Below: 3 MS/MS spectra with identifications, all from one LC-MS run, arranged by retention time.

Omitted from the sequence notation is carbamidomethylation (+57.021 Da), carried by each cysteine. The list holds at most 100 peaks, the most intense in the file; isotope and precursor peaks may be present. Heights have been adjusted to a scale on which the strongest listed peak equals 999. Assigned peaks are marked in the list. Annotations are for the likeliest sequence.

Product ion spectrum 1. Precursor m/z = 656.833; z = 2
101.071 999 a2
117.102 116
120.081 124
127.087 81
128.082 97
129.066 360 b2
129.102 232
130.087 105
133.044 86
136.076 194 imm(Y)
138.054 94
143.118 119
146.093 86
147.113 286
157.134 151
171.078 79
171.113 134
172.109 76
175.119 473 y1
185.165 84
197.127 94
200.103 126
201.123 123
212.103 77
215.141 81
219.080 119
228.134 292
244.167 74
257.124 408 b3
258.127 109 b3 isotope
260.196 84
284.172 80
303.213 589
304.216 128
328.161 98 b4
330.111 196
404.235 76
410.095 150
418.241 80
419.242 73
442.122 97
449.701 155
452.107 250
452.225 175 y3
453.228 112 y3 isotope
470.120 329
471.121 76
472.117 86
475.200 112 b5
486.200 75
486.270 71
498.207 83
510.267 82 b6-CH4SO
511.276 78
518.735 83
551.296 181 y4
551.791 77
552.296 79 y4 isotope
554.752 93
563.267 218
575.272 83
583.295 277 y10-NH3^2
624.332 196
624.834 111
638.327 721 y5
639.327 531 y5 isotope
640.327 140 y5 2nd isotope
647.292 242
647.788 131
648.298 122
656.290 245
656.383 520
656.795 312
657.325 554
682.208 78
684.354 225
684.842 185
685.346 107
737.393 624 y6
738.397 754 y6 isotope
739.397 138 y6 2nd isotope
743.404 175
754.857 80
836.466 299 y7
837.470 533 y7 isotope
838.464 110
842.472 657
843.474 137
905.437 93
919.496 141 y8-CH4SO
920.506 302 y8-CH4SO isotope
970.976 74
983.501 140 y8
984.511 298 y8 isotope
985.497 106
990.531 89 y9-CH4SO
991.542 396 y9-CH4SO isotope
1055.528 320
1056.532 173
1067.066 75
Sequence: GAQAM[Oxidation]VVSVNYR picked at isotope +2 (99%)
Modifications: oxidation on M5

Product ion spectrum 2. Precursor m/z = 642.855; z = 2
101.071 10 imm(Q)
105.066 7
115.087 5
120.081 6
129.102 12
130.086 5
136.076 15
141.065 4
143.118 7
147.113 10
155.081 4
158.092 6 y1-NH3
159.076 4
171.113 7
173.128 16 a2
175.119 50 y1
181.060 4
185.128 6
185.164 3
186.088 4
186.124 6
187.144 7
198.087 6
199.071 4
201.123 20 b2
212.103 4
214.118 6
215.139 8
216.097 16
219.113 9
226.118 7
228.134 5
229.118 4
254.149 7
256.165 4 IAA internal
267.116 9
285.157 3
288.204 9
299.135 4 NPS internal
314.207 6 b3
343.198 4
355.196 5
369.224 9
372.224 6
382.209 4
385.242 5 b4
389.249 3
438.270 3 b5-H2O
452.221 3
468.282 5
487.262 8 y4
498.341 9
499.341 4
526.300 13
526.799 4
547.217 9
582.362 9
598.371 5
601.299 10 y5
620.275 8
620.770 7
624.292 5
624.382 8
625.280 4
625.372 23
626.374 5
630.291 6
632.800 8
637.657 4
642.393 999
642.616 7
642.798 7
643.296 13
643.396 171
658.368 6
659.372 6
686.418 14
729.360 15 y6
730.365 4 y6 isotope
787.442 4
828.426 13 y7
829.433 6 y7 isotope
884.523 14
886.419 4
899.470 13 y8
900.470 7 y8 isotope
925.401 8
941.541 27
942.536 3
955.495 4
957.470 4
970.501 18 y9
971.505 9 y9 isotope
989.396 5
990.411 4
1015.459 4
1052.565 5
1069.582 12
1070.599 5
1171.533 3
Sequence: SIIAAVQNPSQR picked at isotope +1 (90%)
Modifications: none

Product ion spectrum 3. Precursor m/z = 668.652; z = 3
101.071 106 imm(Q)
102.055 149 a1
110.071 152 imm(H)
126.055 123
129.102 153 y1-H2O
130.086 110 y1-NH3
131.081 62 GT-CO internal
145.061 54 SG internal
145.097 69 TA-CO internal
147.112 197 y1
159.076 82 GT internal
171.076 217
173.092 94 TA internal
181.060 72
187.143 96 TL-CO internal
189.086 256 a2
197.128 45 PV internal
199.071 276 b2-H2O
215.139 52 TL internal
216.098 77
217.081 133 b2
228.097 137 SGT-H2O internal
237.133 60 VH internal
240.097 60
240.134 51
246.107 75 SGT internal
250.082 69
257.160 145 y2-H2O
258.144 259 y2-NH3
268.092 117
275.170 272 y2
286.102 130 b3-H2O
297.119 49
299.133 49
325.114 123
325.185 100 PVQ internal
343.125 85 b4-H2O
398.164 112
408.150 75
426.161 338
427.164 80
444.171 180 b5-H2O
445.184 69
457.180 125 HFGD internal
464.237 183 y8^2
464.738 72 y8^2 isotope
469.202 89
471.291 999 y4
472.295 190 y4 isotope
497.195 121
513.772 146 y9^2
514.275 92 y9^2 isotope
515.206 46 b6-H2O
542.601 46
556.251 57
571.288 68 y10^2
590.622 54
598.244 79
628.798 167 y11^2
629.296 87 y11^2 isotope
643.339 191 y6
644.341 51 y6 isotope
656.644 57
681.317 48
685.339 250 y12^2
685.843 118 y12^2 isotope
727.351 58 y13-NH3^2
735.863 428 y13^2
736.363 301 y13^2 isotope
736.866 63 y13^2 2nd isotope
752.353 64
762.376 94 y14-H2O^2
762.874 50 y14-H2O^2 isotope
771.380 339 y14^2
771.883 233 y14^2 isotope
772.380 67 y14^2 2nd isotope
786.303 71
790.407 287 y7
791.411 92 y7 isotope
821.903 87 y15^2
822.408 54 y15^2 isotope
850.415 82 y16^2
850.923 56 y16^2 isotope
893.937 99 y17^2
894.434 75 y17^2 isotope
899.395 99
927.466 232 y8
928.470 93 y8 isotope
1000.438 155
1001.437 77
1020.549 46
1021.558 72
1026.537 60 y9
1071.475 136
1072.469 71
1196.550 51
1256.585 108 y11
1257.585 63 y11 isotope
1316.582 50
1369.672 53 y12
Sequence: ESSGTATLDDVHFGDPVQK picked at isotope +1 (99%)
Modifications: none

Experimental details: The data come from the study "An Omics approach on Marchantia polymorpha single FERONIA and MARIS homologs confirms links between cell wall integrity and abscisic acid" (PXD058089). Derived from Marchantia polymorpha. Digestion of the proteins employed trypsin. Data were collected with HCD fragmentation on Q Exactive Plus.